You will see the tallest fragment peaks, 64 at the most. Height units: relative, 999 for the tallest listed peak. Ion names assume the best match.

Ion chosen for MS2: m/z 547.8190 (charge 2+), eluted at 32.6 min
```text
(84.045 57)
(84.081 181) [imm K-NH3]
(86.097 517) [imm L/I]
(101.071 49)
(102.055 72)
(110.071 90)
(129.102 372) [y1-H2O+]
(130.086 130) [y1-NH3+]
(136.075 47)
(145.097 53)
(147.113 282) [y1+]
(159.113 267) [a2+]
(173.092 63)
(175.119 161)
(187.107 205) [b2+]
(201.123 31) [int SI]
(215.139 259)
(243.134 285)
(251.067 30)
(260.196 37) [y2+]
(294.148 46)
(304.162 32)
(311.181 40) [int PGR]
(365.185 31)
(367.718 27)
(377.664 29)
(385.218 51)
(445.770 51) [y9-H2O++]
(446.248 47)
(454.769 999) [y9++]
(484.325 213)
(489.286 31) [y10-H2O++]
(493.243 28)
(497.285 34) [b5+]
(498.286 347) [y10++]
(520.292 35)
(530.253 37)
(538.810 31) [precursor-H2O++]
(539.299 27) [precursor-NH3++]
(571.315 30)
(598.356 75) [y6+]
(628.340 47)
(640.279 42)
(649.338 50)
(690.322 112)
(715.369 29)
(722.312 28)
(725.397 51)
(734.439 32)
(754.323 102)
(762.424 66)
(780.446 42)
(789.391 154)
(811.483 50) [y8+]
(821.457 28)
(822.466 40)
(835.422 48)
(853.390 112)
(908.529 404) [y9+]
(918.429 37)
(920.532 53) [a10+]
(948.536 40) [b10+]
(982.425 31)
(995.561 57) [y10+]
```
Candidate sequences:
#1 VSPGRPPGSIK	very strong, 99%
Formula: C48H83N15O14
Theoretical neutral mass: 1093.6244 Da
Intensity explained: 60%
Cleavages seen: 6 of 10
Protein: UPF0461 protein C5orf24 (C5orf24, Q7Z6I8)
Observed mass: 1093.623 Da
Order not fixed by the main ion series: G4-R5, P6-S9
Probably mixed in: LEVNM(+15.99)QAM(+15.99)K [z=2] - b2+ 243.134, y2+ 294.148, y3+ 365.185, y4+ 493.243, y5+ 640.279, y6+ 754.323, y7+ 853.390

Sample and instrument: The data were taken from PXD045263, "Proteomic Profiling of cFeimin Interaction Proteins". The specimen is from Homo sapiens. The sample: strain: HSkMC; material: skeletal muscle cells; genotype: overexpression of Flag-tagged cFeimin; treatment: adenoviral infection; bait Flag-cFeimin; time: 48 h differentiation; extract: anti-Flag (DYKDDDK) agarose pull-down; fraction: gel region 75-150 kDa. Peptides were generated by digestion with trypsin. Instrument and fragmentation method: Orbitrap Fusion, HCD.